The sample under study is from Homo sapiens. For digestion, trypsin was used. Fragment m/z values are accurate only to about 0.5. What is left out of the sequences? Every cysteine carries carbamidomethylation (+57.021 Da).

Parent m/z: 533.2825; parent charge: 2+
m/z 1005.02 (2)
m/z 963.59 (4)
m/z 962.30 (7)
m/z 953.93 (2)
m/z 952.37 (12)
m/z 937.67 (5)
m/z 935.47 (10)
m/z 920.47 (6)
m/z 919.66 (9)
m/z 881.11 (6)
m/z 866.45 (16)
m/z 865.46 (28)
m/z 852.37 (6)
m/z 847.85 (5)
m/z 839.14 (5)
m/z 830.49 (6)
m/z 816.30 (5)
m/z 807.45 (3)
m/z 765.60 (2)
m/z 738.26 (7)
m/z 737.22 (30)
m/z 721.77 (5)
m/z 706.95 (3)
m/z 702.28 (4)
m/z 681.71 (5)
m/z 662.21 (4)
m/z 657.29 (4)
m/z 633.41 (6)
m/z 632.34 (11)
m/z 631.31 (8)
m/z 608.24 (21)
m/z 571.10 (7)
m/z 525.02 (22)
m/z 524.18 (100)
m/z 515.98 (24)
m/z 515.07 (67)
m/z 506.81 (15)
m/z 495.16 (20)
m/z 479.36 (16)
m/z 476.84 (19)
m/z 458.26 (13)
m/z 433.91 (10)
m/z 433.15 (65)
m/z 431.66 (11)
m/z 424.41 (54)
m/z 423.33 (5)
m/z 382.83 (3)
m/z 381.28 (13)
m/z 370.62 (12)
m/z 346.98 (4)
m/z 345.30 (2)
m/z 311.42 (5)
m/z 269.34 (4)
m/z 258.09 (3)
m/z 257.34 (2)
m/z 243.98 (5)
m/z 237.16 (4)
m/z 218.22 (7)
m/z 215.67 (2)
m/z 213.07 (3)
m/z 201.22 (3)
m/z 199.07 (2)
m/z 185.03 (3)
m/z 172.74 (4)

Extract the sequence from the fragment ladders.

Neutral mass 1064.550 Da (precursor m/z 533.2825, 2+).

y ions: C-terminus first, starting mass water plus a proton (19.018):
y2 218.22: +199.20 = a gap that fits A + K/Q (order open)
y3 381.28: +163.06 = Y
y4 495.16: +113.88 = N
y5 608.24: +113.08 = L/I
y6 737.22: +128.98 = E
y7 865.46: +128.24 = K/Q
y8 952.37: +86.91 = S
Step from the final y ion to the whole peptide (MH+): 113.19 = L/I

Take a proton (1.007) as the start and read the b series from the N-terminus:
b 458.26: +457.25 = a gap, not read here
b 919.66: +461.40 = a gap, not read here
Between the last b ion and the whole peptide (MH+ - H2O): 127.89 = K/Q

The complement of y 218.22 lies 71.31 from b 919.66: A

The matched peptide reads LSQEINYAK and has a calculated mass of 1064.550 Da. The mass differences alone cannot distinguish L from I or K from Q.

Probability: 99%
What each peak is:
m/z 218.22: y2
m/z 381.28: y3
m/z 424.41: y7-H2O++
m/z 433.15: y7++
m/z 458.26: b4
m/z 476.84: y8++
m/z 495.16: y4
m/z 524.18: parent-H2O++
m/z 608.24: y5
m/z 737.22: y6
m/z 738.26: y6 isotope
m/z 830.49: b7-H2O
m/z 865.46: y7
m/z 866.45: y7 isotope
m/z 919.66: b8
m/z 920.47: b8 isotope
m/z 935.47: y8-NH3
m/z 952.37: y8